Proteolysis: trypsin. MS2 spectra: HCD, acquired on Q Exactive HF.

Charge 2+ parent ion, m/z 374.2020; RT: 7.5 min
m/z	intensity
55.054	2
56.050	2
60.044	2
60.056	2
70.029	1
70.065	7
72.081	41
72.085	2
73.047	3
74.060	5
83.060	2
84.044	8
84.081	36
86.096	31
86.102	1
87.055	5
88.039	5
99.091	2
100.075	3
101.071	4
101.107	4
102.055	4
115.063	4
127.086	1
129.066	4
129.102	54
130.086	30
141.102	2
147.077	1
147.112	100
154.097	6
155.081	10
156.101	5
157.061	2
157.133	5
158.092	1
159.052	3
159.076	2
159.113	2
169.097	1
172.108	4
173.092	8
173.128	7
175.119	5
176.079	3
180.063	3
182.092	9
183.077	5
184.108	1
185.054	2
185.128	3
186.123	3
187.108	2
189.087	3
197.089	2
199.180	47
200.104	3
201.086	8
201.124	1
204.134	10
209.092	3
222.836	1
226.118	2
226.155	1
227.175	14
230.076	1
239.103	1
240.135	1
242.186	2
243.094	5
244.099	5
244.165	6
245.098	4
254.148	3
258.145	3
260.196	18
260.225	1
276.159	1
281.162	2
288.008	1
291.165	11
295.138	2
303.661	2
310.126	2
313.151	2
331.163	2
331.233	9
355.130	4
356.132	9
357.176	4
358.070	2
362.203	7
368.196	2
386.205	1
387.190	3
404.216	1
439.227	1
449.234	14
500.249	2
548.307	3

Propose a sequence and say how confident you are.
QAVSASGK (99%)

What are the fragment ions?
147.112 is y1; 204.134 is y2; 291.165 is y3; 362.203 is y4; 449.234 is y5; 548.307 is y6; 200.104 is b2; 386.205 is b4; 129.102 is y1-H2O; 130.086 is y1-NH3; 186.123 is y2-H2O; 187.108 is y2-NH3; 173.092 is y4-NH3^2; 182.092 is b2-H2O; 183.077 is b2-NH3; 281.162 is b3-H2O; 368.196 is b4-H2O; 439.227 is b5-H2O; 101.071 is a1; 172.108 is a2; 240.135 is int(AVS-H2O); 258.145 is int(AVS); 60.044 is S immonium; 72.081 is V immonium; 84.044 is Q-NH3 immonium; 84.081 is K-NH3 immonium; 101.107 is K immonium